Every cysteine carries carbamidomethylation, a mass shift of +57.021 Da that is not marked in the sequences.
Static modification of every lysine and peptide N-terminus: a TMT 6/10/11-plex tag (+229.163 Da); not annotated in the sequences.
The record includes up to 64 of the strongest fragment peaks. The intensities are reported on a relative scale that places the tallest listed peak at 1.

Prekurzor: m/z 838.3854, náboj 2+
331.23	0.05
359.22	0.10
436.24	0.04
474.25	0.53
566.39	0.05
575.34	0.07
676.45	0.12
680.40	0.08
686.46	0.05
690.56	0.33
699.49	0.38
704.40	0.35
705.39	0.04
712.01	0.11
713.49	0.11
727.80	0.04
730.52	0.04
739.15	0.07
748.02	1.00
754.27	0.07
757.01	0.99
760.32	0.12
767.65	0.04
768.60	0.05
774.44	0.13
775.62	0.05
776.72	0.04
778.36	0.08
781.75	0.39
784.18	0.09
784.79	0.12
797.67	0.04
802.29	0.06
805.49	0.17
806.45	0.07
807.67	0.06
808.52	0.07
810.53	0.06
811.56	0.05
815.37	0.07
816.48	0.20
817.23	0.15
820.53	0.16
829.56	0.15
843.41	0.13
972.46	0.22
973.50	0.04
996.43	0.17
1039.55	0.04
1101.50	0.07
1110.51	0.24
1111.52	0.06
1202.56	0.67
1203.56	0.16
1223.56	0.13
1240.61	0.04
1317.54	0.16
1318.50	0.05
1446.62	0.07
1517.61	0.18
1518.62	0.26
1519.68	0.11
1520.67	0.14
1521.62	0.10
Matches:
1. EDTEEYNLRDY 99%
Modifications: only the fixed ones | Calculated mass: 1674.7576 Da | Mass error: -0.8 ppm | Intensity explained: 51% | Backbone bonds with an ion: 10 of 10 | Measured neutral mass: 1674.756 Da | Specificity: one end was not made by the enzyme
Marked peaks: 331.23 a1, 359.22 b1, 436.24 y3-NH3, 474.25 b2, 566.39 y4, 575.34 b3, 676.45 a4, 680.40 y5, 686.46 b4-H2O, 690.56 b9++, 704.40 b4, 705.39 b4 M+1, 748.02 b10++, 815.37 b5-H2O, 829.56 prec-H2O++, 843.41 y6, 972.46 y7, 973.50 y7 M+1, 996.43 b6, 1101.50 y8, 1110.51 b7, 1111.52 b7 M+1, 1202.56 y9, 1203.56 y9 M+1, 1223.56 b8, 1317.54 y10, 1318.50 y10 M+1

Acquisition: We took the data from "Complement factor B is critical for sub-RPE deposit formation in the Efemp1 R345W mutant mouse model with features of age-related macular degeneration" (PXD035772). Source organism: Mus musculus. Cleavage enzyme: trypsin. Acquisition: CID on Orbitrap Fusion Lumos. Fragment m/z values are accurate only to about 0.5.